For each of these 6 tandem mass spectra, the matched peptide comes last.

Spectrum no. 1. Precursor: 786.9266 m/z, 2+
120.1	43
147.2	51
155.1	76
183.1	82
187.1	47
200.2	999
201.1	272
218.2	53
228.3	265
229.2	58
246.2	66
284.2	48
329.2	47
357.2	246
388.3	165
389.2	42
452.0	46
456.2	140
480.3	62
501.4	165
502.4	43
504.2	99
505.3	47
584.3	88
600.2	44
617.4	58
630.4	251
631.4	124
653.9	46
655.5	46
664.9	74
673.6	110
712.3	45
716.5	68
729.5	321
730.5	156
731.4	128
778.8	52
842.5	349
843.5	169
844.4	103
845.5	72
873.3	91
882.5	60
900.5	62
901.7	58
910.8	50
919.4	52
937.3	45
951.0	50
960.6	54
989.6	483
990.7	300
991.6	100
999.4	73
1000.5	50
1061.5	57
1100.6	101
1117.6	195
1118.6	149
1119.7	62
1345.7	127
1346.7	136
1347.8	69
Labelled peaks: y1 +K = 147.2, y2 +A = 218.2, y4 +GL = 388.3, y5 +I = 501.4, y6 +E = 630.4, y7 +V = 729.5, y8 +L = 842.5, y9 +F = 989.6, y10 +Q = 1117.6, y11 +C[+125.0477] = 1345.7, y11++ = 673.6, b2 +NI = 228.3, b3 +C[+125.0477] = 456.2, b4 +Q = 584.3, a2 = 200.2, Imm-F = 120.1, y4 isotope = 389.2, y5 isotope = 502.4, y6 isotope = 631.4, y7 isotope = 730.5, y8 isotope = 843.5, y9 isotope = 990.7, y10 isotope = 1118.6
Best hit: NIC[+125.0477]QFLVEIGLAK
Probability: 90%
Could also be: none
Protein match: Eukaryotic translation initiation factor 1 (EIF1, P41567)

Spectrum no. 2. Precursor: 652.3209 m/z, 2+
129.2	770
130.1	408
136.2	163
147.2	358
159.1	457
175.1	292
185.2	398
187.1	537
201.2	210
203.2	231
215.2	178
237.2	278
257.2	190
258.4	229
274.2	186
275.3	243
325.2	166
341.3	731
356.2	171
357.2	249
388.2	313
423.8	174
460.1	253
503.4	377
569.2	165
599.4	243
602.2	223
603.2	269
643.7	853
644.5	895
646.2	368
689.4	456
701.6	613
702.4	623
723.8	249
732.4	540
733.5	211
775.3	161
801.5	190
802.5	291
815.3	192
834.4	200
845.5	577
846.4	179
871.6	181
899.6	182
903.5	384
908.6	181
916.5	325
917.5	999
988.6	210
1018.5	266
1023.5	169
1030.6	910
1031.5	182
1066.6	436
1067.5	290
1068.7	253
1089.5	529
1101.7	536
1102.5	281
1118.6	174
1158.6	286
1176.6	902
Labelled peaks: y1 +K = 147.2, y3 +PP = 341.3, y4 +C[+125.0477] = 569.2, y5 +Y = 732.4, y6 +I = 845.5, y7 +A = 916.5, y8 +N = 1030.6, y9 +A = 1101.7, b2 +TT = 203.2, b3 +A = 274.2, b4 +N = 388.2, y1-H2O = 129.2, b2-H2O = 185.2, a2 = 175.1, precursor-H2O++ = 643.7, Imm-Y = 136.2, y5 isotope = 733.5, y6 isotope = 846.4, y8 isotope = 1031.5, y9 isotope = 1102.5
Best hit: TTANAIYC[+125.0477]PPK
Probability: 90%
Could also be: none
Protein match: 26S proteasome non-ATPase regulatory subunit 11 (PSMD11, O00231)

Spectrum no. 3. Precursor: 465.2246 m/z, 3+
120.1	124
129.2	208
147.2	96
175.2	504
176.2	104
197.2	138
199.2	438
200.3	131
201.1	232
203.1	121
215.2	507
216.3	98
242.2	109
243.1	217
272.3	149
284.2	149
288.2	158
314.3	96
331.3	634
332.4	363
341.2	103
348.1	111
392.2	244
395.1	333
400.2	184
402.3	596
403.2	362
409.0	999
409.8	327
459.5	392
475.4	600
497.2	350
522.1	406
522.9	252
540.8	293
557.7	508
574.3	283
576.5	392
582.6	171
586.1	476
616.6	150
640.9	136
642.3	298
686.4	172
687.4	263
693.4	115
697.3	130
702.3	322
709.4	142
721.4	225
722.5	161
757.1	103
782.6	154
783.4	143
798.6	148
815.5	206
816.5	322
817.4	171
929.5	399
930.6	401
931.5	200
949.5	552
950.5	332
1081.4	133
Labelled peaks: y1 +R = 175.2, y3 +VK = 402.3, y5 +DG = 574.3, y6 +F = 721.4, y7 +C[+125.0477] = 949.5, y7++ = 475.4, y8++ +M = 540.8, y9++ +A = 576.5, y10++ +E = 640.9, b2 +LE = 243.1, b3 +A = 314.3, b8++ = 497.2, a2 = 215.2, Imm-F = 120.1, y7 isotope = 950.5
Best hit: LEAMC[+125.0477]FDGVKR
Probability: 90%
Could also be: none
Protein match: Eukaryotic translation initiation factor 1A, X-chromosomal (EIF1AX, P47813)

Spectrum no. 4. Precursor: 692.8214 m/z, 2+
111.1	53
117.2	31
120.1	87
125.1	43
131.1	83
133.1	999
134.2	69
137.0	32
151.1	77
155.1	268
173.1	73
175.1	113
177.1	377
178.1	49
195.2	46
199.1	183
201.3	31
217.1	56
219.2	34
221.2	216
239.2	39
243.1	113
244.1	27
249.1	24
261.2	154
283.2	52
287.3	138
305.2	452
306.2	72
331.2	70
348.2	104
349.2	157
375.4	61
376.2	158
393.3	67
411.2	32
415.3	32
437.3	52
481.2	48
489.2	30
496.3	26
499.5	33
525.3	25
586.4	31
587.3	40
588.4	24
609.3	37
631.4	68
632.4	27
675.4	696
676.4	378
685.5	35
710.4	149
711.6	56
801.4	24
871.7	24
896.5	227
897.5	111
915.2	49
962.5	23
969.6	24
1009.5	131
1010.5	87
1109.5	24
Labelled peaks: y1 +R = 175.1, y3 +AF = 393.3, y5 +ES = 609.3, y5++ = 305.2, y6 +T = 710.4, y7 +W = 896.5, y8 +I = 1009.5, b2 +FC[+125.0477] = 376.2, b3 +I = 489.2, b4 +W = 675.4, a2 = 348.2, b4 isotope = 676.4, y6 isotope = 711.6, y7 isotope = 897.5, y8 isotope = 1010.5
Best hit: FC[+125.0477]IWTESAFR
Probability: 90%
Could also be: none
Protein match: Large ribosomal subunit protein uL4 (RPL4, P36578)

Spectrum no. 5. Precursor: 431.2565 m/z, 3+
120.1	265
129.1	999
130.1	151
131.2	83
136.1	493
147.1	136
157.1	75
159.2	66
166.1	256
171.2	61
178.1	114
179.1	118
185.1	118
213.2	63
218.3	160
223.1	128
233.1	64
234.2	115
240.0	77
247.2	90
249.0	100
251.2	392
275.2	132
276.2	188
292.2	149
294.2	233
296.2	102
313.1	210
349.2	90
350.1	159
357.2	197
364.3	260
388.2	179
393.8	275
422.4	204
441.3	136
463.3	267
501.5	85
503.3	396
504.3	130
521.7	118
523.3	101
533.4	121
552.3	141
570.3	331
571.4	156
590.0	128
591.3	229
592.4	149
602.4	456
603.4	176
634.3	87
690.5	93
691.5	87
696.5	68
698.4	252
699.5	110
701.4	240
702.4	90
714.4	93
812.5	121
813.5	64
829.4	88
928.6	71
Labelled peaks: y1 +K = 147.1, y2 +K = 275.2, y3 +C[+125.0477] = 503.3, y4 +V = 602.4, y5 +V = 701.4, y6 +Q = 829.4, y7 +V = 928.6, y9++ +HI = 590.0, b2 +LH = 251.2, b3 +I = 364.3, b4 +V = 463.3, b5 +Q = 591.3, b5++ = 296.2, b6 +V = 690.5, y1-H2O = 129.1, y6-NH3 = 812.5, b2-H2O = 233.1, a2 = 223.1, y3 isotope = 504.3, y4 isotope = 603.4, y5 isotope = 702.4, y6-NH3 isotope = 813.5
Best hit: LHIVQVVC[+125.0477]KK
Probability: 90%
Could also be: none
Protein match: Chloride intracellular channel protein 1 (CLIC1, O00299)

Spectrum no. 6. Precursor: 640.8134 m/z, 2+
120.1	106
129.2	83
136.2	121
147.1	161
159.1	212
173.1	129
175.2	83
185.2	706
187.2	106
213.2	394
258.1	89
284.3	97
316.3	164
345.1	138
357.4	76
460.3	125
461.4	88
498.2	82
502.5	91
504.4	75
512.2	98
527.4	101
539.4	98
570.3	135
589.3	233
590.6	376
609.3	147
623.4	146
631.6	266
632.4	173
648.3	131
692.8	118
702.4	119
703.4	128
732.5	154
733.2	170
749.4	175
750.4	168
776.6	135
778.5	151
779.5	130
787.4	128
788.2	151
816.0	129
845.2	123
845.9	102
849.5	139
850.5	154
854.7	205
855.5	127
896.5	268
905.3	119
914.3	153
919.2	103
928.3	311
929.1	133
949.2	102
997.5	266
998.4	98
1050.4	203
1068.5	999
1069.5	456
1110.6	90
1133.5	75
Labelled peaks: y1 +K = 147.1, y5 = 648.3, y6 +T = 749.4, y7 +F = 896.5, y8 +T = 997.5, y9 +A = 1068.5, b2 +VI = 213.2, b3 +A = 284.3, y1-H2O = 129.2, a2 = 185.2, a4 = 357.4, a5 = 504.4, Imm-F = 120.1, y8 isotope = 998.4, y9 isotope = 1069.5
Best hit: VIATFTC[+125.0477]SGEK
Probability: 90%
Could also be: none
Protein match: 4-trimethylaminobutyraldehyde dehydrogenase (ALDH9A1, P49189)

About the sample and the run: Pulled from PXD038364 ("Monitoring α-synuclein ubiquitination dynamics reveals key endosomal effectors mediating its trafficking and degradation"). Derived from Homo sapiens. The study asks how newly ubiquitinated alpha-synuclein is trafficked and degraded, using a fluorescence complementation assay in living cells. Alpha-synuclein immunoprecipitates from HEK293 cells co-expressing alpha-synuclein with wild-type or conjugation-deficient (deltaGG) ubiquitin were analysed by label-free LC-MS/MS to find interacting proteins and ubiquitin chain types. Anti-alpha-synuclein immunoprecipitation, on-bead reduction, iodoacetamide alkylation, SMART Digest trypsin at 70°C; nanoLC on 50 cm EasySpray column, 60 min gradient; Orbitrap Fusion Lumos or Q Exactive, HCD with ion trap MS2, label-free MaxQuant quantification. The proteins were cleaved with trypsin. The fragment scans are low resolution (about ±0.5 m/z).